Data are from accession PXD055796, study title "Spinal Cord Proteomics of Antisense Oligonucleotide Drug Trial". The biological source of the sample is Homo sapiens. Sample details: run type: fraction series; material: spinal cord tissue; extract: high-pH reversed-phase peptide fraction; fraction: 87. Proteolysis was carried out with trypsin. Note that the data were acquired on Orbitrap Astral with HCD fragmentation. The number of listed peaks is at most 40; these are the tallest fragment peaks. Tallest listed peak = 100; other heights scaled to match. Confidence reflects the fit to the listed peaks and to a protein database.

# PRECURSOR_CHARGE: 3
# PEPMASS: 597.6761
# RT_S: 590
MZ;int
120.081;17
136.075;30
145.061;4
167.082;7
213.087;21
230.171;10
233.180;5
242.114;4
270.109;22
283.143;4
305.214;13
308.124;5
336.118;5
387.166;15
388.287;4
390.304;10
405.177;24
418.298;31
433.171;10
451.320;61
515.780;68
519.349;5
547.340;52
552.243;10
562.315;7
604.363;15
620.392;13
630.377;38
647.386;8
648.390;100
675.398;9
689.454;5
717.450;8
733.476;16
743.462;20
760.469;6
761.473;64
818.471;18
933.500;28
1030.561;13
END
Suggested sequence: [TMTpro]-IETIPN[Deamidated]GYFK[TMTpro] (99%)
Chemical formula: C72[13C]14H133N13[15N]4O23
Precursor mass error: -2.6 ppm
Intensity explained: 80%
Matched peaks: b3 648.390; y6 2+ 515.780; b4 761.473; y1 451.320; b2 547.340; b3-H2O 630.377; b1 418.298; Imm-Y 136.075; y5 933.500; internal-PN[Deamidated]G 270.109; internal-PN[Deamidated] 213.087; b4-H2O 743.462; y4 818.471; Imm-F 120.081; a4 733.476; intact tag 305.214; a3 620.392; a1 390.304; internal-PN[Deamidated]GY 433.171; internal-N[Deamidated]GY 336.118; a2 519.349